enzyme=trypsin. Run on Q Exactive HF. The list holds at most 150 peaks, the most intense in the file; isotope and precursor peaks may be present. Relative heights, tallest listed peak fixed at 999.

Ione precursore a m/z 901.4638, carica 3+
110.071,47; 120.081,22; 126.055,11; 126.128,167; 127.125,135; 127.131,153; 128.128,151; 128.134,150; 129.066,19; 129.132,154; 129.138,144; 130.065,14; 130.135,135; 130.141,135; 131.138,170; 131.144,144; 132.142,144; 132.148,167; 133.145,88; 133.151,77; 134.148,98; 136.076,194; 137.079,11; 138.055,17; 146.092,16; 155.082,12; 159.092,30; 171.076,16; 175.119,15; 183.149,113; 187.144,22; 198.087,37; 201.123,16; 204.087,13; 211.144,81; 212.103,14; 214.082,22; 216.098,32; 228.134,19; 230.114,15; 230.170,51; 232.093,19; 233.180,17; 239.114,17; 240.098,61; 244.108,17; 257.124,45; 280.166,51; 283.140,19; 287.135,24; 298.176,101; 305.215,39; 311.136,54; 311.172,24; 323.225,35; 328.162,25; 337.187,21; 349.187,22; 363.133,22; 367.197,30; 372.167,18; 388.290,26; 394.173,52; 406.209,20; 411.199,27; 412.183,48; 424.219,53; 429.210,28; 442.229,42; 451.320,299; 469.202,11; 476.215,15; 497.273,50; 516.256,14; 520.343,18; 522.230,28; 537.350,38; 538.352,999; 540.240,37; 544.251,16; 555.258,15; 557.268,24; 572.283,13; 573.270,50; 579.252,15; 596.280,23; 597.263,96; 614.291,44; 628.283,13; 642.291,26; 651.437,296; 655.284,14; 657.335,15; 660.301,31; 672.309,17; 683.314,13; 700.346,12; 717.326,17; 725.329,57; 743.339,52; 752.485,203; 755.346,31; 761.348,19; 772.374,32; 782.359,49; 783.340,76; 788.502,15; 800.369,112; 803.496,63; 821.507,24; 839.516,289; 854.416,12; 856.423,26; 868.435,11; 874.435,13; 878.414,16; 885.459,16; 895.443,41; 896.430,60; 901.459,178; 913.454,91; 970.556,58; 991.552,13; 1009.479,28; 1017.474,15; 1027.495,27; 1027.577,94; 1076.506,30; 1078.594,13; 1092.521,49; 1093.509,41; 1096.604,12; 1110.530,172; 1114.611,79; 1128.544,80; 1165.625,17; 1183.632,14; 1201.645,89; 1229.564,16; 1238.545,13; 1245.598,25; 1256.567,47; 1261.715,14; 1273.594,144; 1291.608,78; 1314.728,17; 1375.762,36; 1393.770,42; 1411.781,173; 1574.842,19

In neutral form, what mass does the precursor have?
2701.370 Da, obtained as 3 × (m/z − 1.00728).

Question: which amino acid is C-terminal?
K (lysine).

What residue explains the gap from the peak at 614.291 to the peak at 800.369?
The residue matching the gap of 186.078 is tryptophan (W), residue mass 186.079.

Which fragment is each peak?
538.35	y2
451.32	y1
651.44	y3
839.52	y5
752.49	y4
136.08	imm. Y
901.46	precursor 3+
1411.78	y11
1110.53	b10-H2O
131.14	reporter ion
126.13	reporter ion
132.15	reporter ion
129.13	reporter ion
127.13	reporter ion
128.13	reporter ion
128.13	reporter ion
129.14	reporter ion
132.14	reporter ion
131.14	reporter ion
1273.59	b11-H2O
130.14	reporter ion
130.14	reporter ion
127.13	reporter ion
183.15	internal PL-CO
800.37	b7
298.18	internal PLS
134.15	reporter ion
597.26	b6-NH3
1027.58	y7
913.45	b8
1201.65	y9
133.15	reporter ion
211.14	internal PL
1128.54	b10
1114.61	y8
1291.61	b11
133.15	reporter ion
783.34	b7-NH3
240.10	b2-NH3
896.43	b8-NH3
970.56	y6
311.14	b3-NH3
280.17	internal PLS-H2O
573.27	internal PLSSGM
782.36	b7-H2O
412.18	b4-NH3
257.12	b2
614.29	b6
1393.77	y11-H2O
442.23	internal PLSSG
895.44	b8-H2O
305.22	intact tag
540.24	b5-NH3
198.09	internal NT-H2O
772.37	a7
216.10	internal NT
159.09	imm. W
1009.48	b9-H2O
429.21	b4
411.20	b4-H2O
1027.50	b9
328.16	b3
821.51	y5-H2O
287.14	internal TQG
557.27	b5
596.28	b6-H2O
214.08	internal SSG-H2O
363.13	internal SSGM
228.13	internal IN
1574.84	y12
232.09	internal SSG
520.34	y2-H2O
372.17	internal QGW
1314.73	y10
244.11	internal GW
239.11	b2-H2O
201.12	internal LS
885.46	a8
476.22	internal NTYP
230.11	internal TQ
212.10	internal TQ-H2O
1183.63	y9-H2O
1096.60	y8-H2O
137.08	imm. Y iso1

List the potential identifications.
  QQATQGWINTYPLSSGMSTISK(+304.21), very strong

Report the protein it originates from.
Phosphatidylinositol 4-kinase alpha (Pi4ka, O08662), residues 1440 to 1461; it is shared, with other genes numbering 1.

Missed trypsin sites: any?
Missed cleavages: none.

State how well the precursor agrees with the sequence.
Error in ppm: -0.4 (calculated m/z 901.4641).